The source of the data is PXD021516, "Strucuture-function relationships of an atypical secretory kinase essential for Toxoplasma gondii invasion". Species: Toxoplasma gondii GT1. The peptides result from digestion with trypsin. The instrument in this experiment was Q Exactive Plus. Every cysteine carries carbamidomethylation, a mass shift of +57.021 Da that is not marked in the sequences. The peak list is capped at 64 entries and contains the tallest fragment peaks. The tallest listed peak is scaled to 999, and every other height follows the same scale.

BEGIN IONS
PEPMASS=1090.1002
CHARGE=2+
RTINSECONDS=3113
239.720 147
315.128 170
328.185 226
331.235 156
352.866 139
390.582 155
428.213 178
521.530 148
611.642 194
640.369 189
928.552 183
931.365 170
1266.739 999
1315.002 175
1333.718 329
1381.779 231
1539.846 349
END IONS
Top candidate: VLDAQLSADPLQVQEQLLAK (90%)
Modified residues: none
Precursor mass error: -1.7 ppm
Cleavages seen: 6 of 19
Protein: HEAT repeat-containing protein (TGGT1_295040, A0A125YVL7)
Protein positions: 58-77
Residues whose order the peaks leave open: V1-D3, A4-L6, S7-A8, P10-Q12, V13-L17, L18-K20
Marked peaks:
DAQ internal 315.128
b3 328.185
y3 331.235
LDAQ internal 428.213
b6 640.369
y8 928.552
y11 1266.739
b13-NH3 1333.718
y12 1381.779
y14 1539.846